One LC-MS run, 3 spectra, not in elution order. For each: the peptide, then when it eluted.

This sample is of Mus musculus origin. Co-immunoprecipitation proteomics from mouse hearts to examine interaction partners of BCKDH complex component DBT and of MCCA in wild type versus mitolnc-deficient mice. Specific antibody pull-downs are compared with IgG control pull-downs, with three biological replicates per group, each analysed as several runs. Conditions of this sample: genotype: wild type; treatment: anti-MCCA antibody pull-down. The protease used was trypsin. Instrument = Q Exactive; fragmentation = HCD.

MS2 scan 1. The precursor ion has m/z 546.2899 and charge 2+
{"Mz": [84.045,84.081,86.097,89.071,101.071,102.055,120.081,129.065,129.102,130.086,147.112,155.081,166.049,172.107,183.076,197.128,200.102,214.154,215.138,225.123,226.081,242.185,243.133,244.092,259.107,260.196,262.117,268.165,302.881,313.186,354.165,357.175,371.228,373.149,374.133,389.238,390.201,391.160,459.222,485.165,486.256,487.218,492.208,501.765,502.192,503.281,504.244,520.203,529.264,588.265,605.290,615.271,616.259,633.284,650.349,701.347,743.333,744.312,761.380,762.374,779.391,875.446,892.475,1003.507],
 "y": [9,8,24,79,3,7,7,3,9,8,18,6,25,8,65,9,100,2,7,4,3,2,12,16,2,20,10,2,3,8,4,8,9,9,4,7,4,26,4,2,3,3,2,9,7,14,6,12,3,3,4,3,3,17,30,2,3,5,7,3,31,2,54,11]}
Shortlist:
1. AQLEFNQ(deam)IK (95%)
Explained peaks: imm E-H2O = 84.045; imm K-NH3 = 84.081; imm L/I = 86.097; imm Q = 101.071; imm E = 102.055; imm F = 120.081; y1-H2O = 129.102; y1-NH3 = 130.086; y1 = 147.112; a2 = 172.107; b2-NH3 = 183.076; b2 = 200.102; internal LE-CO = 215.138; internal LE-H2O = 225.123; y2-H2O = 242.185; internal LE = 243.133; internal NQ(deam) = 244.092; y2 = 260.196; internal FN = 262.117; b3 = 313.186; internal NQ(deam)I = 357.175; y3-H2O = 371.228; internal EFN-H2O = 373.149; y3 = 389.238; y6^2 = 390.201; internal EFN = 391.160; y4-NH3 = 486.256; y8-H2O^2 = 501.765; y4 = 503.281; internal LEFN = 504.244; internal EFNQ(deam) = 520.203; y5 = 650.349; y6-H2O = 761.380; y6 = 779.391; y7-NH3 = 875.446; y7 = 892.475; y8-NH3 = 1003.507
tR = 19.8 min

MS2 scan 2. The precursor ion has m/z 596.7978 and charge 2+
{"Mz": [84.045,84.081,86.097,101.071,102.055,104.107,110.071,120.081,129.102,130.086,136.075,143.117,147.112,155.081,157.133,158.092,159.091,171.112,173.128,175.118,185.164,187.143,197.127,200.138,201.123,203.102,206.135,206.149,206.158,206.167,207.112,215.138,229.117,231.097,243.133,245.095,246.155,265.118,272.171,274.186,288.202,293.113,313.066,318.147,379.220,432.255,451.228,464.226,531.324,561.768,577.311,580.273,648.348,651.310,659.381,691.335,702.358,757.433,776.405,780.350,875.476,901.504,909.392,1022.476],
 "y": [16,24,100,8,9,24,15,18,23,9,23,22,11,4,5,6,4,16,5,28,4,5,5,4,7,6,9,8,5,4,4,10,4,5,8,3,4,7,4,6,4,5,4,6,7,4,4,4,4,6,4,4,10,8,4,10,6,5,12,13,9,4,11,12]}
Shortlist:
1. AVLEEAEFQ(deam)R (98%)
Explained peaks: imm E-H2O = 84.045; imm L/I = 86.097; imm E = 102.055; imm F = 120.081; a2 = 143.117; y1-NH3 = 158.092; b2 = 171.112; y1 = 175.118; y3 = 451.228; y4 = 580.273; y5 = 651.310; y6 = 780.350; y7 = 909.392; y8 = 1022.476
tR = 19.2 min

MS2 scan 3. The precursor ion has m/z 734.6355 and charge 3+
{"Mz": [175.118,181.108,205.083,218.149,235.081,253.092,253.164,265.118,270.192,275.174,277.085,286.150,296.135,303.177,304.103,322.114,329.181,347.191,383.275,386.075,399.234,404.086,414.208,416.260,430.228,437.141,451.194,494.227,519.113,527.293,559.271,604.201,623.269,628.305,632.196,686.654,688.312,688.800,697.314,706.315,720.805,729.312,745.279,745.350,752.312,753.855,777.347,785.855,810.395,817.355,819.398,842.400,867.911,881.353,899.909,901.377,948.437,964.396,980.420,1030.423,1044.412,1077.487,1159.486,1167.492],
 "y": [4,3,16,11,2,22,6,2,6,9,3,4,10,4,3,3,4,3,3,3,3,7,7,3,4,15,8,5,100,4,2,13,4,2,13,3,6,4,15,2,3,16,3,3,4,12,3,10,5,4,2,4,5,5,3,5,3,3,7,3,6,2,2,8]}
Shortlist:
1. HDC(triox)DLLREQYEEEM(ox)EAK (90%)
Explained peaks: y2 = 218.149; b2-H2O = 235.081; b2 = 253.092; internal LR = 270.192; internal EM(ox) = 277.085; internal RE = 286.150; y3-H2O = 329.181; y3 = 347.191; internal LLR = 383.275; b3-H2O = 386.075; internal LRE = 399.234; b3 = 404.086; internal REQ = 414.208; y4-CH4SO = 430.228; b7^2 = 451.194; y4 = 494.227; b4 = 519.113; internal LREQ = 527.293; y5-CH4SO = 559.271; a5 = 604.201; y5 = 623.269; b5 = 632.196; y6-CH4SO = 688.312; y11-CH4SO^2 = 697.314; y11-NH3^2 = 720.805; y11^2 = 729.312; b6 = 745.279; y6 = 752.312; y12-CH4SO^2 = 753.855; y12-NH3^2 = 777.347; y12^2 = 785.855; y13-CH4SO^2 = 810.395; y7-CH4SO = 817.355; y13^2 = 842.400; y14-CH4SO^2 = 867.911; y7 = 881.353; y14^2 = 899.909; b7 = 901.377; y8-CH4SO = 980.420; b8 = 1030.423; y8 = 1044.412
tR = 17.5 min